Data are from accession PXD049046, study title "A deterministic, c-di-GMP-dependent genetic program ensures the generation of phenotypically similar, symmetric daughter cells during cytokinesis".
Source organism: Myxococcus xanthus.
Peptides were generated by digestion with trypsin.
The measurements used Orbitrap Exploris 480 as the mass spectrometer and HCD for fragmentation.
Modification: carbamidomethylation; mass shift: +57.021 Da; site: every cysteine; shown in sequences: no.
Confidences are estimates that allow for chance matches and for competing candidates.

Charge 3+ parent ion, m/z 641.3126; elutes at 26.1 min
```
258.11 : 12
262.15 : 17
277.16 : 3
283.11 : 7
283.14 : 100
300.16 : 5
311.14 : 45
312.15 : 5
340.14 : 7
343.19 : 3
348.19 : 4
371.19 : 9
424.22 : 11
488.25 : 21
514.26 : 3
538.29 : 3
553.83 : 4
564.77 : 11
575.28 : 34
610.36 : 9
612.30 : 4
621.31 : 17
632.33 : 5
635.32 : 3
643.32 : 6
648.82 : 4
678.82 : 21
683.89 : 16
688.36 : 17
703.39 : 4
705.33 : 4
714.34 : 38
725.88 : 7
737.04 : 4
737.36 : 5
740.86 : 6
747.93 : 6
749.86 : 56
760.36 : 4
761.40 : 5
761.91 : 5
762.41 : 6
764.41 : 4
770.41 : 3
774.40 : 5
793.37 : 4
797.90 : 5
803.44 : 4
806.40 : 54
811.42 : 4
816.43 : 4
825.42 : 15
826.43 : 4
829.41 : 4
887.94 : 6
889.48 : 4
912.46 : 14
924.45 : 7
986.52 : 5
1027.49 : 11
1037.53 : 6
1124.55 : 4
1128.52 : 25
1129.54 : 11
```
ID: FYLAADITDSHLSPESR (high, 99%)
Calculated monoisotopic mass: 1920.9218 Da; Explained intensity: 72%; Backbone bonds with an ion: 12 of 16; Precursor neutral mass: 1920.916 Da; Residues the ladder does not order: F1-Y2, T8-D9, P14-E15, S16-R17
Assigned peaks: 283.14 a2; 749.86 y14^2; 806.40 y15^2; 311.14 b2; 714.34 y13^2; 575.28 y5; 1128.52 y10; 488.25 y4; 678.82 y12^2; 262.15 y2; 688.36 y6; 621.31 y11^2; 825.42 y7; 912.46 y8; 258.11 int. AAD; 564.77 y10^2; 424.22 b3; 371.19 int. LAAD; 740.86 y14-18^2; 300.16 int. ADI; 348.19 int. YLA; 705.33 y13-18^2; 612.30 y11-18^2; 635.32 precursor-18^3; 277.16 int. YL